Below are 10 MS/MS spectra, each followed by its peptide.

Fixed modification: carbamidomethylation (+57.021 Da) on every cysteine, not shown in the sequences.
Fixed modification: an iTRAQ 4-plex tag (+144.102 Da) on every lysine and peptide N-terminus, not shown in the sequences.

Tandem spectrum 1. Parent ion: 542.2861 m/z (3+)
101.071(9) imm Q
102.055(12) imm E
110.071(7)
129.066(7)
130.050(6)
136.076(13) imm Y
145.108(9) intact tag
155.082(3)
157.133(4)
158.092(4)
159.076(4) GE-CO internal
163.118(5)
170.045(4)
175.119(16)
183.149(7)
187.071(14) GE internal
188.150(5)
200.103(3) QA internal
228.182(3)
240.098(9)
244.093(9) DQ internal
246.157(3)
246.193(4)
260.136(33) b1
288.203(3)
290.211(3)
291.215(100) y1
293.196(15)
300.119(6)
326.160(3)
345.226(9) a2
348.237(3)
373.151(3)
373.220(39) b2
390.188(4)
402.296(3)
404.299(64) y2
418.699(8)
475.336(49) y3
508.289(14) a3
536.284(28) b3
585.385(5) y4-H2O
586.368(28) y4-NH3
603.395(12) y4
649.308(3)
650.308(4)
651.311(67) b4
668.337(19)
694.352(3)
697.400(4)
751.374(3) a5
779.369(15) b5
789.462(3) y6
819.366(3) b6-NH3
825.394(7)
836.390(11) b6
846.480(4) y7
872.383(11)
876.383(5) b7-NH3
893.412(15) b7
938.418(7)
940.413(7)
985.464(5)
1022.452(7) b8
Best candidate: DIYDQGGEQAIK, 0.99
Protein's organism: Mus musculus

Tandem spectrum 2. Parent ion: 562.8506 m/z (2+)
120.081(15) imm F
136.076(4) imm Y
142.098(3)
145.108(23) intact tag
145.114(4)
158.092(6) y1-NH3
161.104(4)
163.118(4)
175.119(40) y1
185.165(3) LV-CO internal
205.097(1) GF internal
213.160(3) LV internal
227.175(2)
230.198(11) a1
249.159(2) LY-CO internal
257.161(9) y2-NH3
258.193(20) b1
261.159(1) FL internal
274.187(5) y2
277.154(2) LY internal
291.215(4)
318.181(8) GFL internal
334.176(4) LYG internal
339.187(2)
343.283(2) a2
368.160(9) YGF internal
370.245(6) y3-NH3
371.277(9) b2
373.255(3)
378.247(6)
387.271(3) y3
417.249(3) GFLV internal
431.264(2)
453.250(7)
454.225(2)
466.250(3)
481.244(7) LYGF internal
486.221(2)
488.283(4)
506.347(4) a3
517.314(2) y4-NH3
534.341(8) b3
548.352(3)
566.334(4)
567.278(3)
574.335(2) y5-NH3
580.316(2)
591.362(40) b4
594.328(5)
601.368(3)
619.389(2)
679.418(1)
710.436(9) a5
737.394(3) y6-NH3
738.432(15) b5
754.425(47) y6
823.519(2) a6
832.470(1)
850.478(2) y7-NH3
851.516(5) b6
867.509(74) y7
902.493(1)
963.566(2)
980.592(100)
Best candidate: LLYGFLVR, 0.99
Protein's organism: Mus musculus

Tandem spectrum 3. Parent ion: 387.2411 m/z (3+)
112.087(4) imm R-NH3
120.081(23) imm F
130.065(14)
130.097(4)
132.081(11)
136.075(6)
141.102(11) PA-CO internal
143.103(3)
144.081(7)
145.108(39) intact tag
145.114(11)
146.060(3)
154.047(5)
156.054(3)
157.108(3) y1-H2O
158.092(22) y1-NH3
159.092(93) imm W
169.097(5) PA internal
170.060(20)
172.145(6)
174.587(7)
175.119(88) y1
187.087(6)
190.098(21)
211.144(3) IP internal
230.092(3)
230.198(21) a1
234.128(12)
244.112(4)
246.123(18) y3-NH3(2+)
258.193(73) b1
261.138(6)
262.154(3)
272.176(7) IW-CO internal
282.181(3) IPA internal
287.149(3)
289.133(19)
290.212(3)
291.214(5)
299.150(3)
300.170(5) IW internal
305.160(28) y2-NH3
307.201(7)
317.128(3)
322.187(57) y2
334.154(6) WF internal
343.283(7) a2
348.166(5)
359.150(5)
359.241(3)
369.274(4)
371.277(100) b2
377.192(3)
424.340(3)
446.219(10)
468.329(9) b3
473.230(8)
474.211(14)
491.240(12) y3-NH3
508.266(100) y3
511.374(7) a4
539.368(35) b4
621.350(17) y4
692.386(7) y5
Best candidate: IIPAIWFR, 0.99
Protein's organism: Mus musculus

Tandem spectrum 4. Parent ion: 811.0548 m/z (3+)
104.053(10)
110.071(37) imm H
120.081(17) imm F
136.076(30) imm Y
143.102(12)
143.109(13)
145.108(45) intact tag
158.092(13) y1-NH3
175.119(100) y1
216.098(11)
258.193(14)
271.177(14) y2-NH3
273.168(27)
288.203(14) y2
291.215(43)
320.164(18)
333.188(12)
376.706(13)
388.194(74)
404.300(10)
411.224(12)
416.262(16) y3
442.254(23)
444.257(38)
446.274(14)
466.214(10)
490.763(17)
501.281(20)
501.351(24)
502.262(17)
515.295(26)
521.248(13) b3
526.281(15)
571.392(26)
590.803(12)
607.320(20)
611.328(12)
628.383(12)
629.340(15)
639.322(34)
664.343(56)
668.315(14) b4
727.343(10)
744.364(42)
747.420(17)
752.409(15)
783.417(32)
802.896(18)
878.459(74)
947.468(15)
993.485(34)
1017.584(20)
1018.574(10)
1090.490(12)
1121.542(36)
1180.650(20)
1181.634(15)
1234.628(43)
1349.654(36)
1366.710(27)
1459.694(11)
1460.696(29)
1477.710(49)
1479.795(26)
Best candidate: DNFFHCGVLYEDSLSSQIR, 0.90
Protein's organism: Mus musculus

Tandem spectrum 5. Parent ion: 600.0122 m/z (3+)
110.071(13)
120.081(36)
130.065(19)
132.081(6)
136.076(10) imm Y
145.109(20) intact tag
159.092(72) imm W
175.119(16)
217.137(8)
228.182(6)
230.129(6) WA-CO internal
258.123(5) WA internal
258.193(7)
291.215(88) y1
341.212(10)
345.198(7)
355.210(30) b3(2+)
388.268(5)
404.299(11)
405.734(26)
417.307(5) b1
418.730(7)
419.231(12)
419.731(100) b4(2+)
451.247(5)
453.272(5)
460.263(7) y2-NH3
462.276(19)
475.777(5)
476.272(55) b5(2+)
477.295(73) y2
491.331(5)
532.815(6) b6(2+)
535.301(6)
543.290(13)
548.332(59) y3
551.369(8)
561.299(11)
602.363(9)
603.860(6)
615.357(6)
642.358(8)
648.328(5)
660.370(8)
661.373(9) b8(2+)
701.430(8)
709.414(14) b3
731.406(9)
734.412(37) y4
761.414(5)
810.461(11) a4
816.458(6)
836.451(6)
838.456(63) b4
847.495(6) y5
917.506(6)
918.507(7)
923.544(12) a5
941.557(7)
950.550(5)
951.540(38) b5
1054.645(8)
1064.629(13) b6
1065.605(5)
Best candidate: KYEELLWAWK, 0.99
Protein's organism: Mus musculus

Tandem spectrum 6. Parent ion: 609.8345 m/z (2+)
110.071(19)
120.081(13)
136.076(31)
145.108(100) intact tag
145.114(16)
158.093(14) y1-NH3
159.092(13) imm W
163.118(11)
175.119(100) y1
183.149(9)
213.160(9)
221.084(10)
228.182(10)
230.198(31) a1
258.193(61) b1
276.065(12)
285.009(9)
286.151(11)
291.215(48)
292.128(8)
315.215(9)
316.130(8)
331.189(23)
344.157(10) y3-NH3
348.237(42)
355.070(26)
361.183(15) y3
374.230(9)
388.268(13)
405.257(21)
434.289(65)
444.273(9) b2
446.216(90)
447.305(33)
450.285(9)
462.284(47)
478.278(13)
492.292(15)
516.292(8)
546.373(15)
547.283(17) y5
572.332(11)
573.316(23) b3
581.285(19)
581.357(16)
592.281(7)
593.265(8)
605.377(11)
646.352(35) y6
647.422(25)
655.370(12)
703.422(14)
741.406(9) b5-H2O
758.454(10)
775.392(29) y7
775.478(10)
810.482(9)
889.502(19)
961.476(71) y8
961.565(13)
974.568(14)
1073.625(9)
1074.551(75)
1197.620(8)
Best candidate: LWEVSVADR, 0.99
Protein's organism: Mus musculus

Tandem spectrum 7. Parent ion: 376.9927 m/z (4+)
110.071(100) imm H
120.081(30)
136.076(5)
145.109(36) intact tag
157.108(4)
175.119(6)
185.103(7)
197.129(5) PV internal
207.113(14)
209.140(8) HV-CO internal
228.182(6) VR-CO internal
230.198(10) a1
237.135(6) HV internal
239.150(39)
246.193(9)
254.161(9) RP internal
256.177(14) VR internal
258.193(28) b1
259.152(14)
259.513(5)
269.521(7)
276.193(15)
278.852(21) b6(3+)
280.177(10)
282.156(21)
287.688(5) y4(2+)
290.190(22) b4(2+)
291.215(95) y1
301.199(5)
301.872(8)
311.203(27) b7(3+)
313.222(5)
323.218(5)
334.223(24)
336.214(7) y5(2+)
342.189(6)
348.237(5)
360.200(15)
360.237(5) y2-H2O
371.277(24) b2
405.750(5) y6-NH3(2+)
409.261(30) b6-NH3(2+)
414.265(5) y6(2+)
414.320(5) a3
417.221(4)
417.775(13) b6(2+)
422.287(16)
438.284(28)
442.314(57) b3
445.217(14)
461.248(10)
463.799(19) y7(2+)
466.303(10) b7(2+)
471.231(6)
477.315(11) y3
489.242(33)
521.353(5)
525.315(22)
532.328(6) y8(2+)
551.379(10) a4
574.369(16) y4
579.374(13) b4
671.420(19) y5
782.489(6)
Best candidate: LLAHVRPPVSK, 0.99
Protein's organism: Mus musculus

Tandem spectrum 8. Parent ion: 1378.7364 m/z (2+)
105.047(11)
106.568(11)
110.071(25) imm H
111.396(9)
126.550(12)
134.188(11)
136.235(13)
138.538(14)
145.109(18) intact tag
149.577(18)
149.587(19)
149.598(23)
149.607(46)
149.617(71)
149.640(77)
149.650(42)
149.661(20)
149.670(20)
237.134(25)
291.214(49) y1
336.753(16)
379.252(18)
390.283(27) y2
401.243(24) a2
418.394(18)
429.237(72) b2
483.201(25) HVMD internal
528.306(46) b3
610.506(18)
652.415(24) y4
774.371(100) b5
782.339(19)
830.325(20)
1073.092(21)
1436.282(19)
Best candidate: FHVMDVQGSTEASAIKDYVVK, 0.90
Protein's organism: Mus musculus

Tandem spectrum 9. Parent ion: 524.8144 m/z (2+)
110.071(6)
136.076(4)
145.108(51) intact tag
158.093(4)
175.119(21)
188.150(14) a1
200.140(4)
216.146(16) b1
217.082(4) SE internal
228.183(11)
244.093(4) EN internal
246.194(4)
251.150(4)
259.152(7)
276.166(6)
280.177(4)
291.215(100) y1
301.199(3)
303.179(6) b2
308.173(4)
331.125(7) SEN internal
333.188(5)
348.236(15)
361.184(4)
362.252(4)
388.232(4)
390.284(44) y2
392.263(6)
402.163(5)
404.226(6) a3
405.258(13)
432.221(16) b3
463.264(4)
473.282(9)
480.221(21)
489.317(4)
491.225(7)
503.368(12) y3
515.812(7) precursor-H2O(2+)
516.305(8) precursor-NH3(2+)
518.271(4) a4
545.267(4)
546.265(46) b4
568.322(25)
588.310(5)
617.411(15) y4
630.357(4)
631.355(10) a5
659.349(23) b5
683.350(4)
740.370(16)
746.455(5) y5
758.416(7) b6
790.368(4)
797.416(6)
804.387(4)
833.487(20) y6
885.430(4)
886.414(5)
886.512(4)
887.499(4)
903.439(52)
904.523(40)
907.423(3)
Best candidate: ASENIVK, 0.99
Protein's organism: Mus musculus

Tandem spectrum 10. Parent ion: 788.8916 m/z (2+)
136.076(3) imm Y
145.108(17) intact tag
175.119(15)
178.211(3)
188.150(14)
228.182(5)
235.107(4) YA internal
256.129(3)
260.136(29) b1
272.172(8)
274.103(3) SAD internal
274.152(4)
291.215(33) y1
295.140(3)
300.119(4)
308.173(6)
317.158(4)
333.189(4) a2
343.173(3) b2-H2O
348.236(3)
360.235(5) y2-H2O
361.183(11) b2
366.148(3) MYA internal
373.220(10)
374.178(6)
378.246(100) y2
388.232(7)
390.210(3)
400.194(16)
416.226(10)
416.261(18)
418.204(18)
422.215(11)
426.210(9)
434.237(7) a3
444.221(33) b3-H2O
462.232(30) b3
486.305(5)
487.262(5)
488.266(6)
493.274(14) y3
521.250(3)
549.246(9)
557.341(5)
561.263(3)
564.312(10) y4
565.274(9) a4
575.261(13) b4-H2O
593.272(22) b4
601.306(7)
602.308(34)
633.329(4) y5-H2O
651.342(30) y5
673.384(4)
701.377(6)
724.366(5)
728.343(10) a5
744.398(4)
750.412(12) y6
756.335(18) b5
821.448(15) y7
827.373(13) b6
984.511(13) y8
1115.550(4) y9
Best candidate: DTTMYAVSADSK, 0.99
Protein's organism: Mus musculus

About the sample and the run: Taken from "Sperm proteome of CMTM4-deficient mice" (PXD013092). Biological source: Mus musculus. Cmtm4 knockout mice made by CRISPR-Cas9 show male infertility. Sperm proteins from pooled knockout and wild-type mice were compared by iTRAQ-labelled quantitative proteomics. Sample conditions: material: sperm; itraq mix: Cmtm4 knockout and wild type. Proteolytic enzyme: trypsin. The measurements were made on Q Exactive.